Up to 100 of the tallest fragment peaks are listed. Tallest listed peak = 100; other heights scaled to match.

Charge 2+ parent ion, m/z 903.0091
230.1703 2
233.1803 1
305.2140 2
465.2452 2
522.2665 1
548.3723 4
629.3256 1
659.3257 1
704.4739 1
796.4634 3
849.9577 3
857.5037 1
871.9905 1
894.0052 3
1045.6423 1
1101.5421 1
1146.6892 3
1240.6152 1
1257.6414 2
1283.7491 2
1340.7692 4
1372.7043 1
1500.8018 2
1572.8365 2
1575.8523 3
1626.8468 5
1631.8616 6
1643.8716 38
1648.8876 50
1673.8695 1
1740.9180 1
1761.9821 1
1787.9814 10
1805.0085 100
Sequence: (+304.21)-C(+57.02)GHTNNLRPK(+304.21)
Probability: 90%
Modifications: a TMTpro tag on the N-terminus, carbamidomethylation on C1 and a TMTpro tag on K10; Calculated monoisotopic mass: 1804.0023 Da; Precursor error: +0.7 ppm; Source protein: Ubiquitin-ribosomal protein eL40 fusion protein (UBA52, A0A9F5J377); Species: Python bivittatus; Observed mass: 1804.004 Da; Order not fixed by the main ion series: N5-L7, P9-K10
Assignments: y2 548.3723, y3 704.4739, y6 1045.6423, y7 1146.6892, y8 1283.7491, y9 1340.7692, b1 465.2452, b2 522.2665, b3 659.3257, b7 1101.5421, b8 1257.6414, b8++ 629.3256, b8-NH3 1240.6152, p-H2O++ 894.0052, p 1805.0085, tag ion 305.2140

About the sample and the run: The sample was sourced from Python bivittatus. Recorded for this sample: material: heart ventricle tissue; mixed: pooled feeding timepoints (TMT multiplex). Digestion enzyme: trypsin. Spectrometer: Q Exactive HF-X. Note that fragments of known charge are reported as if singly charged.